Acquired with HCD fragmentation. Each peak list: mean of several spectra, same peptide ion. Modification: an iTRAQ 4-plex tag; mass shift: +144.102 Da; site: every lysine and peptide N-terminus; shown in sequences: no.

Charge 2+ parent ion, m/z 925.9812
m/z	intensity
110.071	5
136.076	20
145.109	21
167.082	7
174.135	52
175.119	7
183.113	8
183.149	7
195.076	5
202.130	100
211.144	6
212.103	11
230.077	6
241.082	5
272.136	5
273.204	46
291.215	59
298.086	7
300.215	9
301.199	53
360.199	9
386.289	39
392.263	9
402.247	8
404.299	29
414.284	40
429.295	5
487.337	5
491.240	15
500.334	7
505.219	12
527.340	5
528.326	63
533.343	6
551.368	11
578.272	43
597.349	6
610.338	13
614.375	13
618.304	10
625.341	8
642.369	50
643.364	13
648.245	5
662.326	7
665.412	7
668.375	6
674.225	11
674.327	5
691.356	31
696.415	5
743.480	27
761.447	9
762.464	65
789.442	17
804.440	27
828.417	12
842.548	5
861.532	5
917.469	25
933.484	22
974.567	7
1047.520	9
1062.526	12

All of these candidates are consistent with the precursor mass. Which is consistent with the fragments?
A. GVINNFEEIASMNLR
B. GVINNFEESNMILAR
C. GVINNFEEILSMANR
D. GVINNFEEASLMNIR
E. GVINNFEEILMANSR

C - GVINNFEEILSMANR. Count of matched b and y ions: 14 for A, 12 for B, 16 for C, 13 for D and 14 for E.

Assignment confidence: 0.99
Labelled peaks: tag ion 145.109 | a1 174.135 | y1 175.119 | b1 202.130 | y2-NH3 272.136 | a2 273.204 | b2 301.199 | y3 360.199 | a3 386.289 | b3 414.284 | y4 491.240 | a4 500.334 | b4 528.326 | y5 578.272 | a5 614.375 | b5-NH3 625.341 | b5 642.369 | b5 iso1 643.364 | y11^2 662.326 | y6-NH3 674.327 | y6 691.356 | a6 761.447 | b6 789.442 | y7 804.440 | parent-NH3^2 917.469 | y8 933.484 | b8 1047.520 | y9 1062.526